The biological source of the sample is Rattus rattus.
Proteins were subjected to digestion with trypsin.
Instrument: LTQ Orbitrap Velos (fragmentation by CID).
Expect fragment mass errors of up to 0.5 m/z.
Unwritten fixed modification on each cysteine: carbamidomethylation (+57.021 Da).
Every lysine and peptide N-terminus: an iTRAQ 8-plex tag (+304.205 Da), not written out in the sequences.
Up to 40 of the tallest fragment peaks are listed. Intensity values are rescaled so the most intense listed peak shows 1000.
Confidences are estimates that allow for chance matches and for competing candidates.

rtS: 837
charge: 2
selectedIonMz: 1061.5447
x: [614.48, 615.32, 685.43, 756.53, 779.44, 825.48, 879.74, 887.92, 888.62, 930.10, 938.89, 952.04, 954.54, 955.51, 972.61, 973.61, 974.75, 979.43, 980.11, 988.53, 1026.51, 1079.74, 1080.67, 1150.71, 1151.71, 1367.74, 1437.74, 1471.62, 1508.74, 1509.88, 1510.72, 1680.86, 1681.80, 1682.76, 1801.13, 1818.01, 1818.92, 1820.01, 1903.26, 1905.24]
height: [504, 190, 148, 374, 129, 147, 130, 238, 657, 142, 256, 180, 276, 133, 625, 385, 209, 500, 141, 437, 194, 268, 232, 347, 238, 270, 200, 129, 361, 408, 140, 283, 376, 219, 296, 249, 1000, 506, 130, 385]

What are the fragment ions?
ion	m/z
b3	614.48
b3 isotope	615.32
b4	685.43
b5	756.53
b6-H2O	825.48
b13++	938.89
b7-H2O	954.54
b7-H2O isotope	955.51
b7	972.61
b7 isotope	973.61
y7	1079.74
y7 isotope	1080.67
y8	1150.71
y8 isotope	1151.71
y11	1437.74
y12	1508.74
y12 isotope	1509.88
y14	1680.86

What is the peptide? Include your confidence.
HGDAASEAPSKDTVE
Chance of being right: 99%

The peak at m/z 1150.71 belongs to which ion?
Ion: y8. m/z: 1150.71. Corresponds to the last 8 residues (APSKDTVE), charge 1+.

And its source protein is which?
Chromogranin-A (Chga, P10354, Rattus norvegicus), residues 132 to 146.

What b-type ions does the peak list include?
b3, b4, b5, b7 and b13.